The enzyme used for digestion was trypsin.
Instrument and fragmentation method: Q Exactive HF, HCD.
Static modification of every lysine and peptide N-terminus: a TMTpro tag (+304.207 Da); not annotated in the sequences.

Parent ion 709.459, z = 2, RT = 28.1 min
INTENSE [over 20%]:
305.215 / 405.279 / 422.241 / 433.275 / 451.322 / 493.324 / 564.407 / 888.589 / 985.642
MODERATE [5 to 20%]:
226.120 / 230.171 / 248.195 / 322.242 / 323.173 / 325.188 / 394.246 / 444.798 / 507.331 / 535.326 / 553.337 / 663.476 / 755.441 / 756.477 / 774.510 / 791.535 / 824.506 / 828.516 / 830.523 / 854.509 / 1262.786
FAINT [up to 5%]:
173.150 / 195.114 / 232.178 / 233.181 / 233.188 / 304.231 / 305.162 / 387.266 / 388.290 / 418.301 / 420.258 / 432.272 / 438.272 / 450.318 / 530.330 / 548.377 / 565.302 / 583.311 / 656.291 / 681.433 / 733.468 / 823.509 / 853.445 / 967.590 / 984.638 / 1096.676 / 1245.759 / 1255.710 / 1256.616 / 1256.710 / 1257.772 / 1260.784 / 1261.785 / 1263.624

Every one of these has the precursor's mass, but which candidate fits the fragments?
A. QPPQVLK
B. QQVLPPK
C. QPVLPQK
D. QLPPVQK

Which one? A, QPPQVLK. Matched b and y ions stand at 13 for A, 6 for B, 8 for C and 5 for D.

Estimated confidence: almost certain
Ions assigned:
- internal PP, 195.114
- internal PQ, 226.120
- intact tag, 305.215
- internal PPQ, 323.173
- internal PQV, 325.188
- a1, 405.279
- internal PPQV, 422.241
- b1, 433.275
- internal PQVL, 438.272
- y5^2, 444.798
- y1, 451.322
- y6^2, 493.324
- b2, 530.330
- internal PPQVL, 535.326
- y2, 564.407
- y3, 663.476
- b4, 755.441
- y4-17, 774.510
- y4, 791.535
- b5, 854.509
- y5, 888.589
- b6, 967.590
- y6, 985.642